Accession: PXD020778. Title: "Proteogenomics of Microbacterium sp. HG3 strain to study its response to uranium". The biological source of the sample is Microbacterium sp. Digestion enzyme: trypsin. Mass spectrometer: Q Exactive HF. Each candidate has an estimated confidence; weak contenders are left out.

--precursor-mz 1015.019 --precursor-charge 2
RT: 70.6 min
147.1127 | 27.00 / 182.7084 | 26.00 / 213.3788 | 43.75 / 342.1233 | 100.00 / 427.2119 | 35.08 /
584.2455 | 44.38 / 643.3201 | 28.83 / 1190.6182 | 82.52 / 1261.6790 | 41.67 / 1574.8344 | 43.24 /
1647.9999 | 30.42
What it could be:
1. M(+15.99)GHIELAAPVTHIWYFK - 90%
Theoretical neutral mass: 2028.0291 Da
Matched intensity: 73%
Bond coverage: 7 of 16
Observed mass: 2028.023 Da
Stretches of unproven order: M1-H3, L6-A7, P9-I13, W14-F16
Annotated peaks: y1 = 147.1127 | b3 = 342.1233 | b5 = 584.2455 | y4 = 643.3201 | y9 = 1190.6182 | y10 = 1261.6790 | y13 = 1574.8344